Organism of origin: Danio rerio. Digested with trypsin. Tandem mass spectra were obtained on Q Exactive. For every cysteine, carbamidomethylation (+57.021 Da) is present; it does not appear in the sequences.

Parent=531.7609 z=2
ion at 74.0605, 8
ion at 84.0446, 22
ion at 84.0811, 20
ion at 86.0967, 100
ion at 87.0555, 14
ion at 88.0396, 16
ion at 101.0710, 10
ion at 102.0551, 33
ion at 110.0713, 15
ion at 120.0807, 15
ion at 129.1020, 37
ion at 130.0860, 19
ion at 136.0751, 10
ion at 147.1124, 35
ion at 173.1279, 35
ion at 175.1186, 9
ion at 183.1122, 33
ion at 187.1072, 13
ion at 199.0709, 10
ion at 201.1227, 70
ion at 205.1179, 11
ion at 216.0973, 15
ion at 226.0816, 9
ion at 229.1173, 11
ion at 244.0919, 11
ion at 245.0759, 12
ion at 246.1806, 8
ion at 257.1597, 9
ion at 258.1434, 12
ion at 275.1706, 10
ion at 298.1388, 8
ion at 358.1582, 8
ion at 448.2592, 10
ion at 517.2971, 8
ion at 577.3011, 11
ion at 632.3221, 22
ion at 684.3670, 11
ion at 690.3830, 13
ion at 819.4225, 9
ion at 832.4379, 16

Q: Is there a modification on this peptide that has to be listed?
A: No reportable modification.

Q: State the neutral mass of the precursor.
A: M = (m/z − 1.00728) × 2 = 1061.507 Da.

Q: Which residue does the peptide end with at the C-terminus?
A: That is lysine (K).

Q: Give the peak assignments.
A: 147.1124 [y1], 246.1806 [y2], 448.2592 [y4], 577.3011 [y5], 690.3830 [y6], 819.4225 [y7], 244.0919 [b2], 129.1020 [y1-H2O], 130.0860 [y1-NH3], 226.0816 [b2-H2O], 87.0555 [a1], 216.0973 [a2], 84.0446 [imm. E-H2O], 84.0811 [imm. K-NH3], 86.0967 [imm. L/I], 102.0551 [imm. E]

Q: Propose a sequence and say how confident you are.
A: NEELEAMVK
Probability correct: 0.99